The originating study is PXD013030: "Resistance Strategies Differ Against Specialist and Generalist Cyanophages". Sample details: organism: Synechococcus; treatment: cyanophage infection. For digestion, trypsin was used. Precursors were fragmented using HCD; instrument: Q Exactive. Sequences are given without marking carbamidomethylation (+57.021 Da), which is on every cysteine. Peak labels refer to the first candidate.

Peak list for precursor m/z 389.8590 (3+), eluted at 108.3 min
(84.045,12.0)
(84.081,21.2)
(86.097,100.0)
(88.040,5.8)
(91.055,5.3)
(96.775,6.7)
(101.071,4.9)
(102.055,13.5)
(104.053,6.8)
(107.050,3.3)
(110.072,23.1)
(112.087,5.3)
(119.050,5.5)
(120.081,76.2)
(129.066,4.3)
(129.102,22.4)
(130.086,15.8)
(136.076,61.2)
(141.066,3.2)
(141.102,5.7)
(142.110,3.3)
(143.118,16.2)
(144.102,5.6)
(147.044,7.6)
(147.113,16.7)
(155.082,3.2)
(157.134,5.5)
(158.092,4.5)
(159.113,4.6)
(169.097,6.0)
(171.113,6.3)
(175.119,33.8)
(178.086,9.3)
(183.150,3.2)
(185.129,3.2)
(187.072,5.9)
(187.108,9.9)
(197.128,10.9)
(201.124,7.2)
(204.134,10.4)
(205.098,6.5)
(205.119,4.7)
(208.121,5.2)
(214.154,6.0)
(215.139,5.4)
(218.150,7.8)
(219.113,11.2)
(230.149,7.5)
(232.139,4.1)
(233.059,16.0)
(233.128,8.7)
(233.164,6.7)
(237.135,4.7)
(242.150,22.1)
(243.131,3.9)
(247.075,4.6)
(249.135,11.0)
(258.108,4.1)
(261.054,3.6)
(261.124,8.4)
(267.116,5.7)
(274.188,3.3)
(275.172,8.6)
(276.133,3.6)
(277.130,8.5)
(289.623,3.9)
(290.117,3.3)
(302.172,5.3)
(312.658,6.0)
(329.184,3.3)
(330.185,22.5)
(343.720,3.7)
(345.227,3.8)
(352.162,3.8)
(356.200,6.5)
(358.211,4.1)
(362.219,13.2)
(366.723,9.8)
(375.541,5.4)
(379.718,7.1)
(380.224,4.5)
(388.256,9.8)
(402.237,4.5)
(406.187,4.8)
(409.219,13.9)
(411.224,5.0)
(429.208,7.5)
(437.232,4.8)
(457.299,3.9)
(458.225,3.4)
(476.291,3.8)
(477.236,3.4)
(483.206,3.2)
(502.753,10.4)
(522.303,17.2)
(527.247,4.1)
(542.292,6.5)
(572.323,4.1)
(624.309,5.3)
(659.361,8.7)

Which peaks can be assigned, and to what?
| m/z | ion |
|---|---|
| 175.119 | y(1) +R |
| 409.219 | y(3) +AY |
| 522.303 | y(4) +I |
| 659.361 | y(5) +H |
| 330.185 | y(5)++ |
| 379.718 | y(6)++ +V |
| 437.232 | y(7)++ +D |
| 502.753 | y(8)++ +M |
| 158.092 | y(1)-NH3 |
| 267.116 | a(2) |
| 352.162 | int(DVH) |
| 86.097 | immonium L/I |
| 88.040 | immonium D |
| 104.053 | immonium M |
| 110.072 | immonium H |
| 112.087 | immonium R-NH3 |
| 136.076 | immonium Y |

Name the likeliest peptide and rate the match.
- YMDVHIAYR (prob. 0.99)

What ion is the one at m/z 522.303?
What appears at m/z 522.303 is y(4), namely the last 4 residues (IAYR), charge 1+.

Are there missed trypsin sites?
None present.

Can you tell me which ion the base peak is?
The peak at m/z 86.097 is the ion immonium L/I, which here means the immonium ion of leucine or isoleucine.